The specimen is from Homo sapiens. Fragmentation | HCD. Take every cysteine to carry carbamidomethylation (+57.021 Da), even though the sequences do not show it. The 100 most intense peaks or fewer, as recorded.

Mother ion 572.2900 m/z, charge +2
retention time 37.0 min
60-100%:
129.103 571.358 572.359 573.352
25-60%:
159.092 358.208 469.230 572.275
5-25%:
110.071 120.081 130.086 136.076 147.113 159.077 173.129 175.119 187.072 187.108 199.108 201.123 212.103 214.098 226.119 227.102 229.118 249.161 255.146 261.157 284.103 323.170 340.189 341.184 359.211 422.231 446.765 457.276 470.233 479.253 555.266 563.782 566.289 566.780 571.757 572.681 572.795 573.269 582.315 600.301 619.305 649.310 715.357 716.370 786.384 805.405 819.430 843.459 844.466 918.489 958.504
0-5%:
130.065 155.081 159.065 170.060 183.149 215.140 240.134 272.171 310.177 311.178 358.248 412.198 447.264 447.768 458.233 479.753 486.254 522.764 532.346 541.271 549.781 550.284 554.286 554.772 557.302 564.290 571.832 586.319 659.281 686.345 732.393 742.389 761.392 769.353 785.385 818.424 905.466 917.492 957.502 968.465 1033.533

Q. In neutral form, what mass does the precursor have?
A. Result 1142.565 Da; calc: (m/z − 1.00728) × 2.

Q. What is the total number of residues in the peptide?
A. Its length is 9 residues.

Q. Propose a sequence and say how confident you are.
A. {"WNKEEVPNK": "90%"}

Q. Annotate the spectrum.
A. y1 at 147.11; y2 at 261.16; y3 at 358.21; y4 at 457.28; y5 at 586.32; y6 at 715.36; y7 at 843.46; y7++ at 422.23; y8 at 957.50; y8++ at 479.25; b6 at 786.38; y1-H2O at 129.10; y1-NH3 at 130.09; y3-NH3 at 341.18; b2-NH3 at 284.10; b3-NH3 at 412.20; b6-NH3 at 769.35; parent-NH3++ at 563.78; KEEV internal at 486.25; W immonium at 159.09; y3 isotope at 359.21; y8++ isotope at 479.75; y7 isotope at 844.47